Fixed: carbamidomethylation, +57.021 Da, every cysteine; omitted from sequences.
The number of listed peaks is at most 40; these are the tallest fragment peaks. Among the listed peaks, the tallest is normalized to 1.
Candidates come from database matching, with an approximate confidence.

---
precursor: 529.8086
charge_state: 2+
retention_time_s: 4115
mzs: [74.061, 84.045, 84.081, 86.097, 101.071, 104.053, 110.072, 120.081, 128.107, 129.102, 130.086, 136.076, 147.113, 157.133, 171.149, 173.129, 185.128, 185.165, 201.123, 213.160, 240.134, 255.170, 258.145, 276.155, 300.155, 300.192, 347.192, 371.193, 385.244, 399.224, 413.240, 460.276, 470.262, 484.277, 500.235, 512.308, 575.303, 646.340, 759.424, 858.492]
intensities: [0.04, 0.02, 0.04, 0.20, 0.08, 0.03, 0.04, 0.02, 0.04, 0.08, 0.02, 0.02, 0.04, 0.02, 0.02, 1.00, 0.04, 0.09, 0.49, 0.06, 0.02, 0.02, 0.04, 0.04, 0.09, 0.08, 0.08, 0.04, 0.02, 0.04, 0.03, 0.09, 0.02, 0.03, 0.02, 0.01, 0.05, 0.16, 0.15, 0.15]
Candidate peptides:
- TVVLADLAEK, 99%
Theoretical neutral mass: 1057.6019 Da | Precursor error: +0.7 ppm | Intensity explained: 89% | Order not fixed by the main ion series: T1-V2
Assigned peaks: y1 147.11, y2 276.16, y3 347.19, y4 460.28, y5 575.30, y6 646.34, y7 759.42, y8 858.49, b2 201.12, b3 300.19, y1-H2O 129.10, y1-NH3 130.09, y2-H2O 258.15, a1 74.06, a2 173.13, internal-LA-CO 157.13, internal-LA 185.13, internal-VL-CO 185.17, internal-VL 213.16, internal-LAD 300.16, internal-ADLA 371.19, internal-VLAD 399.22, internal-LADL 413.24, imm E-H2O 84.05, imm K-NH3 84.08, imm L/I 86.10

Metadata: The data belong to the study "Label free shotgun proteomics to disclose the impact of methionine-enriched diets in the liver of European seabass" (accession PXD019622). The biological material was derived from Dicentrarchus labrax. Conditions of this sample: material: liver; time: 85 days of feeding. Protease: trypsin. Mass spectrometer used: Q Exactive.